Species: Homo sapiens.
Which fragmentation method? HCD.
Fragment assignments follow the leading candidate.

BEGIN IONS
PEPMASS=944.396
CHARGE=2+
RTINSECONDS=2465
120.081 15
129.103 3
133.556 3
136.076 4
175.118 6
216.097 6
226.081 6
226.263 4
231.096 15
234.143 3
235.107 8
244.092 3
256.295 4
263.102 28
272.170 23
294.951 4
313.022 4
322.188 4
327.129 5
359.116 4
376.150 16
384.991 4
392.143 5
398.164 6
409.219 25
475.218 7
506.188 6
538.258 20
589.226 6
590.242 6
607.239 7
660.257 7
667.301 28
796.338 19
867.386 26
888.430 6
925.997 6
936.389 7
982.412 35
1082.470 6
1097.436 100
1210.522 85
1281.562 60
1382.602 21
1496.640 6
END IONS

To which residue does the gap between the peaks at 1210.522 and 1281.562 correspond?
Difference 71.040, in line with alanine (A) (residue mass 71.037).

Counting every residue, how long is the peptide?
Length: 16 residues.

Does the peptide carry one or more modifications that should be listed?
No modification to report.

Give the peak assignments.
175.118 → y1 +R
322.188 → y2 +F
409.219 → y3 +S
538.258 → y4 +E
667.301 → y5 +E
796.338 → y6 +E
867.386 → y7 +A
982.412 → y8 +D
1097.436 → y9 +D
1210.522 → y10 +L
1281.562 → y11 +A
1382.602 → y12 +T
1496.640 → y13 +N
263.102 → b2 +FD
392.143 → b3 +E
506.188 → b4 +N
607.239 → b5 +T
589.226 → b5-18
660.257 → b6-18
235.107 → a2
216.097 → int NT
226.081 → int EN-18
244.092 → int EN
120.081 → Imm-F

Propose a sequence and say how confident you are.
FDENTALDDAEEESFR (0.99)

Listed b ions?
b2, b3, b4 and b5.

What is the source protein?
Reticulocalbin-2 (RCN2, Q14257), residues 133 to 148.

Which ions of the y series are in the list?
y1, y2, y3, y4, y5, y6, y7, y8, y9, y10, y11, y12 and y13.

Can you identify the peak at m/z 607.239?
m/z 607.239, ion b5, the first 5 residues (FDENT), charge 1+.